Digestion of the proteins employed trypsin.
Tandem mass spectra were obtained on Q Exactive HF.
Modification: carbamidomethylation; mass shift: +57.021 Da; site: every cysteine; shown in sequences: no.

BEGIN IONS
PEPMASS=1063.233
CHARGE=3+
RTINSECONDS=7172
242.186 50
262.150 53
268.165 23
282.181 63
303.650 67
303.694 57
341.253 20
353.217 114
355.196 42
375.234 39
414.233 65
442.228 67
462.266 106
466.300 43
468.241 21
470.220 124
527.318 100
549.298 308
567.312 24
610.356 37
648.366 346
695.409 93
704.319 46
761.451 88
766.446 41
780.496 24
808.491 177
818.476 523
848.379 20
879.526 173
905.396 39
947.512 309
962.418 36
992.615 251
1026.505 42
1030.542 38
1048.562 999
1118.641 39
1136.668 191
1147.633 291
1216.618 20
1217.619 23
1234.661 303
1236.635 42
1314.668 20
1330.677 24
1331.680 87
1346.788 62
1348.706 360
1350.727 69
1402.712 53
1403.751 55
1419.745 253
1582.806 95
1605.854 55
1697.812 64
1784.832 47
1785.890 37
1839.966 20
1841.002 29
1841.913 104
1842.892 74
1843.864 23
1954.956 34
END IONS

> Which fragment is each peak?
262.150: y(2), 375.234: y(3), 462.266: y(4), 549.298: y(5), 648.366: y(6), 761.451: y(7), 818.476: y(8), 947.512: y(9), 1048.562: y(10), 1147.633: y(11), 1234.661: y(12), 1348.706: y(13), 1419.745: y(14), 1582.806: y(15), 1697.812: y(16), 1954.956: y(19), 1026.505: y(20)++, 242.186: b(2), 341.253: b(3), 527.318: b(5), 695.409: b(7), 808.491: b(8), 879.526: b(9), 992.615: b(10), 1136.668: b(12), 1346.788: b(14), 1839.966: b(19), 1030.542: y(10)-H2O, 1217.619: y(12)-NH3, 1330.677: y(13)-H2O, 1331.680: y(13)-NH3, 1402.712: y(14)-NH3, 1118.641: b(12)-H2O, 780.496: a(8), 268.165: internal-PLG, 282.181: internal-PAI, 353.217: internal-PAIA, 355.196: internal-IGSP, 414.233: internal-KVGE, 466.300: internal-PAIAI, 470.220: internal-PLGSD

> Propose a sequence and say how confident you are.
IKVGEPAIAIGSPLGSDYANSVTEGIVSSLSR
Confidence: 99%

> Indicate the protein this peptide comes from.
Trypsin-like peptidase domain-containing protein (IGS65_007600, A0AAX1K1I7), residues 180 to 211.